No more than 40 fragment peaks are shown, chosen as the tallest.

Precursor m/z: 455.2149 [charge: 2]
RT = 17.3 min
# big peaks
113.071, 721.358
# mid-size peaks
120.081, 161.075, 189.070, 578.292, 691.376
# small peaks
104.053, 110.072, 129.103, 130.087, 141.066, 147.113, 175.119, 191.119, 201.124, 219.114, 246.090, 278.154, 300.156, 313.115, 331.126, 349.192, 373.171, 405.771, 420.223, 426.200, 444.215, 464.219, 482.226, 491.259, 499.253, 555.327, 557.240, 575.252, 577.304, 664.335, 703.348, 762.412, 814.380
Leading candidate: GMGSIDAMK (prob. 99%)
Modified residues: none; Bonds covered: 7 of 8; Protein: Inosine-5'-monophosphate dehydrogenase (guaB, Q72D85); Location: 386-394; Species: Nitratidesulfovibrio vulgaris; Measured neutral mass: 908.415 Da
Annotated peaks: 104.053 is M immonium; 129.103 is y1-H2O; 130.087 is y1-NH3; 147.113 is y1; 161.075 is a2; 189.070 is b2; 201.124 is int. SI; 246.090 is b3; 278.154 is y2; 300.156 is int. IDA; 349.192 is y3; 373.171 is int. GSID; 464.219 is y4; 577.304 is y5; 664.335 is y6; 703.348 is y7-H2O; 721.358 is y7
Likely interfering peptide: FALSASSAR (2+, m/z 455.25): 175.119 is y1; 219.114 is b2; 420.223 is y4; 491.259 is y5; 578.292 is y6; 691.376 is y7; 762.412 is y8

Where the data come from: Species listed for the study: Nitratidesulfovibrio vulgaris str. Hildenborough and Methanococcus maripaludis S2. Sample details: material: whole cells; medium: CCMA medium, anaerobic, 37 °C; time: stationary phase. Peptides were generated by digestion with trypsin. The spectra come from Orbitrap Exploris 480, and fragmentation was by HCD.